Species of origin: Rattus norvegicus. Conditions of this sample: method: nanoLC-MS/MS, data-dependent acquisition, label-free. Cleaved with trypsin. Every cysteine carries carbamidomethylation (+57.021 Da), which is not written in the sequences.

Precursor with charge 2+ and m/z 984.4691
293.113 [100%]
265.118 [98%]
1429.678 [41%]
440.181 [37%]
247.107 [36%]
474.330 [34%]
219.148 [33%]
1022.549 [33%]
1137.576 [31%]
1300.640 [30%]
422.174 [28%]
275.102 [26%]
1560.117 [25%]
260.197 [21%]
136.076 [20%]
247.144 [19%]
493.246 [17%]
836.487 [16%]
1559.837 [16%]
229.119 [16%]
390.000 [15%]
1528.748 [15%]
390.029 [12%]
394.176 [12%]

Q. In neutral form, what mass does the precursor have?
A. Subtract 1.00728 from the m/z and multiply the result by 2: 1966.924 Da.

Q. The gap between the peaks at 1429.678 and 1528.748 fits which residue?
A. The two peaks differ by 99.070; this matches valine (V), residue mass 99.068.

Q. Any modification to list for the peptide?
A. No, there is none to report.

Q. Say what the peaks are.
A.
ion	m/z
y2	260.197
y4	474.330
y7	836.487
y9	1022.549
y10	1137.576
y11	1300.640
y12	1429.678
y13	1528.748
b2	293.113
b3	440.181
b2-H2O	275.102
b3-H2O	422.174
a2	265.118
internal FV-CO	219.148
internal VE	229.119
internal FV	247.144
imm Y	136.076

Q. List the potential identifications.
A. EYFVEYDGENTFTILK
How sure: firm, 99%

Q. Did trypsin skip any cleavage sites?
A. Missed sites: 0.

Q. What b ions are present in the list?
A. b2 and b3.

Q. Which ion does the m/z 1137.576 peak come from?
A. m/z 1137.576 is y10: the last 10 residues (DGENTFTILK), charge 1+.

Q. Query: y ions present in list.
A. y2, y4, y7, y9, y10, y11, y12 and y13.